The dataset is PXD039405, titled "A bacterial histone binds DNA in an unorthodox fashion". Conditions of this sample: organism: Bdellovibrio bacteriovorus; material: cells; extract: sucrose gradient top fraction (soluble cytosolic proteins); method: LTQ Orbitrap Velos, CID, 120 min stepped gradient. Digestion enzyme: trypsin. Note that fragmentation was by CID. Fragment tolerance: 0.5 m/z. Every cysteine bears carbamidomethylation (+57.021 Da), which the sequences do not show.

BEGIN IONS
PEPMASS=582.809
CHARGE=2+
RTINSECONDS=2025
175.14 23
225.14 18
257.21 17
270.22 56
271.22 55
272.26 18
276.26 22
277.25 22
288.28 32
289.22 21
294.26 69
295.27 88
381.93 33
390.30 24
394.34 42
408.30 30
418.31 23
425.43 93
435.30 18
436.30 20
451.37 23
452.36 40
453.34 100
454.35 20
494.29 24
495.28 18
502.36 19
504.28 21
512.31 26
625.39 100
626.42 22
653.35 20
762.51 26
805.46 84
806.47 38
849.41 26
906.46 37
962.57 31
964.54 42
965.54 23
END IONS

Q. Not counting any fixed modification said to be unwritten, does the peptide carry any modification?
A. No modification to report.

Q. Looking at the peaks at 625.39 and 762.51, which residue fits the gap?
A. A difference of 137.12 is observed; it matches histidine (H), residue mass 137.06.

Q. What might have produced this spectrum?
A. TVDSHISHIR (confidence 99%)

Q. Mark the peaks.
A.
y5	625.39
y3 or y7++	425.43
y2-H2O	270.22
y8	964.54
y6++	381.93
y2	288.28
y3-NH3	408.30
y4	512.31
y7	849.41
y6	762.51
y4-H2O	494.29
y1	175.14
y8 M+1	965.54
y5 M+1	626.42
b6	653.35

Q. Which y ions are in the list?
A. y1, y2, y4, y5, y6, y7 and y8.